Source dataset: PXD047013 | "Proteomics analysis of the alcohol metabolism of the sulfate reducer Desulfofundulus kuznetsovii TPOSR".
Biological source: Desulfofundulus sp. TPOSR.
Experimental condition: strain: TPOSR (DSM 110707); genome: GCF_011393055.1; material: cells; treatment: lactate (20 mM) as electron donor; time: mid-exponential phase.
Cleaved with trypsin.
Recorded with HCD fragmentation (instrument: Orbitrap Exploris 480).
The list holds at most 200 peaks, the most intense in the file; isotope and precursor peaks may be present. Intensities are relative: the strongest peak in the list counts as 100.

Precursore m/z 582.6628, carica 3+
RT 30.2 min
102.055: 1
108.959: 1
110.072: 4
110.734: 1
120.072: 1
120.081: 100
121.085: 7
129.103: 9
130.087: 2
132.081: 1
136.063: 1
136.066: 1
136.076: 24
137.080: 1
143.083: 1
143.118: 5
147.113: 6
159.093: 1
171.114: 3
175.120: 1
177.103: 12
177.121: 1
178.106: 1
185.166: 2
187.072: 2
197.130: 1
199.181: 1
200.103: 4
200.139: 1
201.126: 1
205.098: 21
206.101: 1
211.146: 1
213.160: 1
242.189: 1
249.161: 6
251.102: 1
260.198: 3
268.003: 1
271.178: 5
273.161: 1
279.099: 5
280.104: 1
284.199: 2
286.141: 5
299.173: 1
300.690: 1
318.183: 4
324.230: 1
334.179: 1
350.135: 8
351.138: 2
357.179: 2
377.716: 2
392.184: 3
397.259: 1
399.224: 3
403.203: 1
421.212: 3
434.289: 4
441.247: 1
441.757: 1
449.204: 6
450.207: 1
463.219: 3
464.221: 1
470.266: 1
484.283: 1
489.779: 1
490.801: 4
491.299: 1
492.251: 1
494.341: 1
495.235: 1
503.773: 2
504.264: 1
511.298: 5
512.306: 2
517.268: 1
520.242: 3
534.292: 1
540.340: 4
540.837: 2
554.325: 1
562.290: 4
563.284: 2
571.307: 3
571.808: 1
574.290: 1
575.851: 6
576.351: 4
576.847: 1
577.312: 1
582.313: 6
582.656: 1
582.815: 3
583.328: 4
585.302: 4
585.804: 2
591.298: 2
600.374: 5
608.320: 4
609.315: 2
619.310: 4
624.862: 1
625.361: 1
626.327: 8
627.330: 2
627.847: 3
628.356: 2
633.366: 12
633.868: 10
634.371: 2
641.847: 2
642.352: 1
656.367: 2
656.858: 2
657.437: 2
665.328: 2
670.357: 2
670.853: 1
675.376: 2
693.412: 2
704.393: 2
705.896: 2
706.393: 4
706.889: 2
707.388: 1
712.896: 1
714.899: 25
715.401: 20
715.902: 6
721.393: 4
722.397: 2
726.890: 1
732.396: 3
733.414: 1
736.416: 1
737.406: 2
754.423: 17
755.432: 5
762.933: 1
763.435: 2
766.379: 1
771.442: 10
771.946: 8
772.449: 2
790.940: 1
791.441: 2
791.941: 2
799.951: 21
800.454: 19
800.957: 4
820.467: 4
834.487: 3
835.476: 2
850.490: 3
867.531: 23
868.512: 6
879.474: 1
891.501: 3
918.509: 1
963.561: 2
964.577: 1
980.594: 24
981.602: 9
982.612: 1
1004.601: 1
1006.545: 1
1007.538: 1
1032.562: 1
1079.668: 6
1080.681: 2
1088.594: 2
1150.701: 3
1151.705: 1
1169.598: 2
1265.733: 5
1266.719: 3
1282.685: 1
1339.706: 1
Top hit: FGLYDAVLIKDNHIK
Reliability: 0.99
Mods: none | Calculated monoisotopic mass: 1744.9512 Da | Mass error: +8.8 ppm | Bond coverage: 14 of 14 | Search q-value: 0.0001 | Observed mass: 1744.967 Da | Order taken from the database: none
Peak labels: 147.113 y1 | 260.198 y2 | 397.259 y3 | 511.298 y4 | 626.327 y5 | 754.423 y6 | 377.716 y6++ | 980.594 y8 | 490.801 y8++ | 1079.668 y9 | 540.340 y9++ | 1150.701 y10 | 575.851 y10++ | 1265.733 y11 | 633.366 y11++ | 714.899 y12++ | 771.442 y13++ | 799.951 y14++ | 205.098 b2 | 318.183 b3 | 766.379 b7 | 879.474 b8 | 129.103 y1-H2O | 130.087 y1-NH3 | 242.189 y2-H2O | 608.320 y5-H2O | 736.416 y6-H2O | 737.406 y6-NH3 | 850.490 y7-NH3 | 963.561 y8-NH3 | 705.896 y12-H2O++ | 706.393 y12-NH3++ | 762.933 y13-NH3++ | 790.940 y14-H2O++ | 791.441 y14-NH3++ | 177.103 a2 | 143.118 internal-GL-CO | 171.114 internal-GL | 185.166 internal-VL-CO | 187.072 internal-DA | 213.160 internal-VL | 251.102 internal-YD-CO | 279.099 internal-YD | 284.199 internal-AVL | 286.141 internal-DAV | 334.179 internal-GLY | 350.135 internal-YDA | 392.184 internal-LYD | 399.224 internal-DAVL | 449.204 internal-GLYD | 463.219 internal-LYDA | 495.235 internal-KDNH | 110.072 imm(H) | 120.081 imm(F) | 136.076 imm(Y) | 121.085 imm(F) isotope | 137.080 imm(Y) isotope | 178.106 a2 isotope | 206.101 b2 isotope | 280.104 internal-YD isotope | 351.138 internal-YDA isotope | 450.207 internal-GLYD isotope | 464.221 internal-LYDA isotope | 491.299 y8++ isotope | 512.306 y4 isotope | 540.837 y9++ isotope | 576.351 y10++ isotope | 627.330 y5 isotope | 633.868 y11++ isotope | 634.371 y11++ 2nd isotope | 706.889 y12-NH3++ isotope | 707.388 y12-NH3++ 2nd isotope | 715.401 y12++ isotope | 715.902 y12++ 2nd isotope | 755.432 y6 isotope | 763.435 y13-NH3++ isotope | 771.946 y13++ isotope | 772.449 y13++ 2nd isotope | 791.941 y14-NH3++ isotope | 800.454 y14++ isotope | 800.957 y14++ 2nd isotope | 981.602 y8 isotope | 982.612 y8 2nd isotope | 1080.681 y9 isotope | 1151.705 y10 isotope